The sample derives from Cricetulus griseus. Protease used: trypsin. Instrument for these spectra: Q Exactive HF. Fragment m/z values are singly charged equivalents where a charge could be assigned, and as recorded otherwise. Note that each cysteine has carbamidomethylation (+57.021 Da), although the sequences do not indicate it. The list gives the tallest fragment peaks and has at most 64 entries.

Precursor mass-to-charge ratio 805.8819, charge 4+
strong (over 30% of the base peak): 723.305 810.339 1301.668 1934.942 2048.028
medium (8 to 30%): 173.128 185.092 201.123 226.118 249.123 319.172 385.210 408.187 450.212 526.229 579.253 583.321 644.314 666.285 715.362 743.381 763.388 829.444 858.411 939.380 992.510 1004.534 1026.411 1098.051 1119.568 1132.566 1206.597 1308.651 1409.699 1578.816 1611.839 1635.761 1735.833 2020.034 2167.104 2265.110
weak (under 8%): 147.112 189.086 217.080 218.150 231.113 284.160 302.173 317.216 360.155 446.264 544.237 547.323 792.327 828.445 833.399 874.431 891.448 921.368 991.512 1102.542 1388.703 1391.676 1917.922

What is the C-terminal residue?
Arginine, symbol R.

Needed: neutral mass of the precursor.
3219.498 Da, the result of (m/z minus 1.00728) times 4.

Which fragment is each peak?
- y3, 319.17
- y4, 450.21
- y5, 579.25
- y6, 666.29
- y7, 723.31
- y8, 810.34
- y9, 939.38
- y10, 1026.41
- b4, 408.19
- b6, 644.31
- b7, 743.38
- b8, 858.41
- b14, 1578.82
- b18, 1934.94
- b19, 2048.03
- b20++, 1098.05
- b23+++, 833.40
- y8-H2O, 792.33
- y9-H2O, 921.37
- b18-NH3, 1917.92
- b21-NH3, 2265.11
- b21-H2O++, 1132.57
- a19, 2020.03
- internal SE-CO, 189.09
- internal SE, 217.08
- internal PQ, 226.12

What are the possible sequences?
[-17.0265]-QAPQVHVDKEVAHRPGSDLFSESGSEMSGR
Confidence in the match: almost certain, 99%

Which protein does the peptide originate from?
Elongator complex protein 1 (Elp1, G3H9F5), residues 1147 to 1176.

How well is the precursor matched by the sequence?
Theoretical m/z = 805.8824, thus error = -0.6 ppm.

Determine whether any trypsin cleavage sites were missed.
n = 1; after K9.

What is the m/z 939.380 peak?
The identity of the m/z 939.380 peak is y9: the last 9 residues (ESGSEMSGR), charge 1+.